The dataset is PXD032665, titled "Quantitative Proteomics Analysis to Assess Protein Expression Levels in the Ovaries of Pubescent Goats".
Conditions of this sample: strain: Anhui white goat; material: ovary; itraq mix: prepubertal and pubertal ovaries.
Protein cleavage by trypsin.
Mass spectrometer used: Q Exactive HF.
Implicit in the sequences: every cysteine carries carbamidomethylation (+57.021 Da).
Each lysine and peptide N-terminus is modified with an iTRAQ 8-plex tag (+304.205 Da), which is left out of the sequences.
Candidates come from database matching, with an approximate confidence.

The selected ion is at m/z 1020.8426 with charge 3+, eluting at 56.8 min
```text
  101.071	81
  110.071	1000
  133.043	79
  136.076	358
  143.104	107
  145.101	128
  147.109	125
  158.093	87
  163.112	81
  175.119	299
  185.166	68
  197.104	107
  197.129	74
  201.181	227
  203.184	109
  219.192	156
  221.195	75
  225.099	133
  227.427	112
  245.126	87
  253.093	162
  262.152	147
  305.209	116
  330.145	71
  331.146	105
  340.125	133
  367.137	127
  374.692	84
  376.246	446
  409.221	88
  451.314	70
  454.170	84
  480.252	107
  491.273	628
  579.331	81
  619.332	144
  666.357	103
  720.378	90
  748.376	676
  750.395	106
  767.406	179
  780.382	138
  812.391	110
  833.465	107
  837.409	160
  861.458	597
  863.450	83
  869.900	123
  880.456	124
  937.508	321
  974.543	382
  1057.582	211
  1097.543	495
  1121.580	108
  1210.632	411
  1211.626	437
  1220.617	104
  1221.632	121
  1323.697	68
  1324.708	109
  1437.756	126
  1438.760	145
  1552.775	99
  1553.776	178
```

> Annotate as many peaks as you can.
Imm-Q 101.07
Imm-H 110.07
Imm-C(cam) 133.04
Imm-Y 136.08
y1-NH3 158.09
y1 175.12
int. SH-CO 197.10
int. SH 225.10
y2-NH3 245.13
int. HD 253.09
y2 262.15
int. ICG 331.15
int. SHD 340.13
int. HDN 367.14
b1 376.25
y3 409.22
int. SHDN 454.17
y4 480.25
b2 491.27
y5 579.33
b3 619.33
y6 666.36
a4 720.38
b4 748.38
y7 767.41
b11++ 812.39
a5 833.47
b5 861.46
y8-NH3 863.45
y9 937.51
b6 974.54
b7-CH4SO 1057.58
y10 1097.54
b7 1121.58
y11 1210.63
y11 isotope 1211.63
y12 1323.70
y12 isotope 1324.71
y13 1437.76
y13 isotope 1438.76
y14 1552.78
y14 isotope 1553.78

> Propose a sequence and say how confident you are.
ADQELLM[+15.9949]YSHDNIICGITSVAFSR
Match confidence: 0.99

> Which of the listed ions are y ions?
y1, y2, y3, y4, y5, y6, y7, y9, y10, y11, y12, y13 and y14.

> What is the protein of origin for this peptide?
G protein subunit beta 2 (GNB2, A0A452DNL3), residues 257 to 280.